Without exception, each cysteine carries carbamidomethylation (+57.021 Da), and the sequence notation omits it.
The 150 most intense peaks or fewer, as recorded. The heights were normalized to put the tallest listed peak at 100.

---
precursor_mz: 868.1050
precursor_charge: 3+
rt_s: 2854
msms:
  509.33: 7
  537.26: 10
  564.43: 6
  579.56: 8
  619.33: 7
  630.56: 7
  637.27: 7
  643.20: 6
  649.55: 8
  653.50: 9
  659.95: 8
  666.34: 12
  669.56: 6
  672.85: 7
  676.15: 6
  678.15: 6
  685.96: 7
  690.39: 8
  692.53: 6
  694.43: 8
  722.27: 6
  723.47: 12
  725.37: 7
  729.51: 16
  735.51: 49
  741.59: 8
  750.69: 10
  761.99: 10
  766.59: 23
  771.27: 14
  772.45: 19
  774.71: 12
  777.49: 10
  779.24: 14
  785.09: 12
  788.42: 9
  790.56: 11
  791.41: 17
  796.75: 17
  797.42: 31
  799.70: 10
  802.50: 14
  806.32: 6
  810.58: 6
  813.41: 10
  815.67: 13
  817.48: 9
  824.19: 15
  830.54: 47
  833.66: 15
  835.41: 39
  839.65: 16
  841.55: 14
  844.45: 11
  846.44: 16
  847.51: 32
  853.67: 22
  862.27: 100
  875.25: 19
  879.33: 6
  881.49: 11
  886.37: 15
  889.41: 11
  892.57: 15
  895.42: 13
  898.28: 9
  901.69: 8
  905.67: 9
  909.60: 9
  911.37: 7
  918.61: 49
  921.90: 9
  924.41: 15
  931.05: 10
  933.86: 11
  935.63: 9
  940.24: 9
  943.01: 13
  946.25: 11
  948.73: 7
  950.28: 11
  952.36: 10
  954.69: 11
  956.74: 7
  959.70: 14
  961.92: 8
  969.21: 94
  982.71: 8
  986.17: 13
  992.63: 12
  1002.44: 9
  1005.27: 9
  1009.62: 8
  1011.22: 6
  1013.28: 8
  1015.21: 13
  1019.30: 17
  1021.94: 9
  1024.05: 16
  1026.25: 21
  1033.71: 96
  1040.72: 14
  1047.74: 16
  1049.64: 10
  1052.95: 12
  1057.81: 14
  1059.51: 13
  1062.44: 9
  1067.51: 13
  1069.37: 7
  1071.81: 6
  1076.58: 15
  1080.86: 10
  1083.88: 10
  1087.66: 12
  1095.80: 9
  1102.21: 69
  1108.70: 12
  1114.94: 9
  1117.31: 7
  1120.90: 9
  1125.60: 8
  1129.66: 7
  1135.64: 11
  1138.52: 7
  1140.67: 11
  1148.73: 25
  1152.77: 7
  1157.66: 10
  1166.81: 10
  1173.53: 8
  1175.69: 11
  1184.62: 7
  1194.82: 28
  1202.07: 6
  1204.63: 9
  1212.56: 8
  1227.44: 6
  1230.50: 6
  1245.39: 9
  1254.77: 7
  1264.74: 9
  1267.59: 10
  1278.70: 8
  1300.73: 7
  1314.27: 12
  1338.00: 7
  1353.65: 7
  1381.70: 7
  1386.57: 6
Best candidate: LTGQHETSSINEFSAGVANRGASIR
Match confidence: secure
Alternative assignments: n/a
Theoretical neutral mass: 2601.2895 Da
Precursor error: +1.4 ppm
Share of listed intensity explained: 29%
Cleavages seen: 10 of 24
Protein's organism: Pogona vitticeps
Fragment assignments:
537.26,b5
653.50,y13^2
666.34,b6
735.51,y21^3
830.54,b16^2
844.45,y8
862.27,precursor-H2O^3
875.25,y17^2
918.61,y18^2
969.21,y19^2
1033.71,y20^2
1102.21,y21^2
1194.82,y23^2
1245.39,y24^2

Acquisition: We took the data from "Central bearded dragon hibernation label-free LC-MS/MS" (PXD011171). The sample originates from Pogona vitticeps. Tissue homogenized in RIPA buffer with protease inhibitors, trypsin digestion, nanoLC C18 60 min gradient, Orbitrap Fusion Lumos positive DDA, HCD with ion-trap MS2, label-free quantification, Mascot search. The proteins underwent trypsin digestion. Instrument: Orbitrap Fusion Lumos. MS2 resolution: low (0.5 m/z tolerance).